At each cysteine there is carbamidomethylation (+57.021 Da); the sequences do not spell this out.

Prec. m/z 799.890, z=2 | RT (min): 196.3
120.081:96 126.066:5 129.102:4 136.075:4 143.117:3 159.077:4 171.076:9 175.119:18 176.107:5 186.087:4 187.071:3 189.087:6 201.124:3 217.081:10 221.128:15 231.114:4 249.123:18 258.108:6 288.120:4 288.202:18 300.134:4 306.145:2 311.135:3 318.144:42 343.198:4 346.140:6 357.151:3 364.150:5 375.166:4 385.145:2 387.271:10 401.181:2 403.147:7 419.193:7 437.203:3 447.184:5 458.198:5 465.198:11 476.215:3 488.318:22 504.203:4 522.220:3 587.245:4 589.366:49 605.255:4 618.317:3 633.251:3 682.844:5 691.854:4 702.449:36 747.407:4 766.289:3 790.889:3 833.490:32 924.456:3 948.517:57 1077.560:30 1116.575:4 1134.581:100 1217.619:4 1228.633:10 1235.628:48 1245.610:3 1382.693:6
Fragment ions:
m/z 175.12: y1 +R
m/z 288.20: y2 +L
m/z 387.27: y3 +V
m/z 488.32: y4 +T
m/z 589.37: y5 +T
m/z 702.45: y6 +L
m/z 833.49: y7 +M
m/z 948.52: y8 +D
m/z 1077.56: y9 +E
m/z 1134.58: y10 +G
m/z 1235.63: y11 +T
m/z 618.32: y11^2
m/z 1382.69: y12 +F
m/z 691.85: y12^2
m/z 217.08: b2 +TS[+27.9949]
m/z 364.15: b3 +F
m/z 465.20: b4 +T
m/z 522.22: b5 +G
m/z 766.29: b7 +ED
m/z 1116.58: y10-18
m/z 1217.62: y11-18
m/z 682.84: y12-18^2
m/z 346.14: b3-18
m/z 447.18: b4-18
m/z 504.20: b5-18
m/z 633.25: b6-18
m/z 189.09: a2
m/z 437.20: a4
m/z 790.89: precursor-18^2
m/z 159.08: internal-TG
m/z 187.07: internal-GE
m/z 201.12: internal-TV
m/z 221.13: internal-FT-28
m/z 231.11: internal-FT-18
m/z 249.12: internal-FT
m/z 288.12: internal-TGE
m/z 306.15: internal-FTG
m/z 403.15: internal-TGED
m/z 120.08: Imm-F
Proposed sequence: TS[+27.9949]FTGEDMLTTVLR
Confidence: 0.50
Alternatives: T[+27.9949]SFTGEDMLTTVLR (0.30); [+27.9949]-TSFTGEDMLTTVLR (0.05)
These differ only in where the modification sits.

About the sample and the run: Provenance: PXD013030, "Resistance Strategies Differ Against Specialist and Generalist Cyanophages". Conditions of this sample: organism: Synechococcus; treatment: cyanophage infection. The protease here was trypsin. Instrument and fragmentation method: Q Exactive, HCD.